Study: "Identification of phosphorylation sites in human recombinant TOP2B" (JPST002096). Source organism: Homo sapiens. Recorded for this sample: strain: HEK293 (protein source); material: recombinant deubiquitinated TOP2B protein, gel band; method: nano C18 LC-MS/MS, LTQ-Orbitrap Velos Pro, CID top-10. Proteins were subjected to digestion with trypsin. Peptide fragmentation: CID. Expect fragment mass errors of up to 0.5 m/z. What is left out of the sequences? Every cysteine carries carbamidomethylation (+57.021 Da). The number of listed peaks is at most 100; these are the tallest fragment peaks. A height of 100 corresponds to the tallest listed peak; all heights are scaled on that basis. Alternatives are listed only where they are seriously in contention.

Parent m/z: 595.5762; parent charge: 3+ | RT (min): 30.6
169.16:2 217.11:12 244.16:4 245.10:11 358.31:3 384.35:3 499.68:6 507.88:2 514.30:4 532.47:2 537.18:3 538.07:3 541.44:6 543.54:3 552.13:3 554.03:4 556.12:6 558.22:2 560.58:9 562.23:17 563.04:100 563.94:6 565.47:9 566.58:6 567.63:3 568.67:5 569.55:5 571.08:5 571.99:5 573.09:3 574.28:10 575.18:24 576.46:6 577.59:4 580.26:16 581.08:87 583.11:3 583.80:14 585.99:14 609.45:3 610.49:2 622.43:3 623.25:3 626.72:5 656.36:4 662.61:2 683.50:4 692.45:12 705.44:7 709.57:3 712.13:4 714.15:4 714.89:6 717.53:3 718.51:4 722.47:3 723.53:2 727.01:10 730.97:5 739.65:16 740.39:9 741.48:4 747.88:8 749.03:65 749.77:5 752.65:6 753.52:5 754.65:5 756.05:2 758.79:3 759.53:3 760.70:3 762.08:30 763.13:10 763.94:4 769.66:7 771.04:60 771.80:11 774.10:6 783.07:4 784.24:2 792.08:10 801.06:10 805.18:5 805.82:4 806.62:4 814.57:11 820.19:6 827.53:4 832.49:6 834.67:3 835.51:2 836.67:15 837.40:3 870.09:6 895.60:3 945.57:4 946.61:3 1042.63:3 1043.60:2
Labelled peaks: 541.44 y5; 656.36 y6 +D; 771.04 y13 2+; 836.67 y14 2+ +M; 245.10 b2 +IM; 358.31 b3 +I; 565.47 b9 2+; 762.08 y13-H2O 2+; 217.11 a2; 562.23 a5
Best match: IMIMTDQDQDGSHIK plus an iron(III) ion in place of three protons (+52.911 Da), site not determined (90%)